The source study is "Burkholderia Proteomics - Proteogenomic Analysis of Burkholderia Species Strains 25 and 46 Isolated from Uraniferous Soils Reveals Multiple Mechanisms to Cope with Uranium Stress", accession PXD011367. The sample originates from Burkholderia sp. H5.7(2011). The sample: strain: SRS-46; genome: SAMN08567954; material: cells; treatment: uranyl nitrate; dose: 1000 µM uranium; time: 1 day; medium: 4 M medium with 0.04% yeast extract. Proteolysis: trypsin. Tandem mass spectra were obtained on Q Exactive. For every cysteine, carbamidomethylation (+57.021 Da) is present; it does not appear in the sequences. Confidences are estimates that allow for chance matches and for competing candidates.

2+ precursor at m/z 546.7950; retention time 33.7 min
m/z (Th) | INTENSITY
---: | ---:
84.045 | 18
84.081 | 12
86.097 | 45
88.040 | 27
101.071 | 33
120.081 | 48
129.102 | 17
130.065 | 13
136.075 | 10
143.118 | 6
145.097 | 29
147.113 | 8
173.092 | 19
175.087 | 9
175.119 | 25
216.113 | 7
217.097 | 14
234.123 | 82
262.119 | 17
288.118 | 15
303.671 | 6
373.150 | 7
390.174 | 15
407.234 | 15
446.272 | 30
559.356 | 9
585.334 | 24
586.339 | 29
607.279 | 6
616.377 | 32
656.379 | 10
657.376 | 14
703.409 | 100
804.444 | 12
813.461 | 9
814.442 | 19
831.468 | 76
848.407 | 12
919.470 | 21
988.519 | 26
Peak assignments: 703.41 -> y7, 234.12 -> a2, 831.47 -> y8, 120.08 -> imm. F, 86.10 -> imm. L/I, 101.07 -> imm. Q, 616.38 -> y6, 446.27 -> y4, 175.12 -> y1, 814.44 -> y8-NH3, 84.05 -> imm. Q-NH3, 262.12 -> b2, 390.17 -> b3, 407.23 -> y8-H2O++, 813.46 -> y8-H2O, 559.36 -> y5, 373.15 -> b3-NH3
Proposed peptide: NFQSGLGTLR
Posterior probability: 0.99
Alternatives: none close
Modified residues: none | Monoisotopic mass: 1091.5724 Da | Precursor mass error: +2.8 ppm | Bonds covered: 6 of 9 | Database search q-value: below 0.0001 | Residues whose order the peaks leave open: N1-F2, G7-L9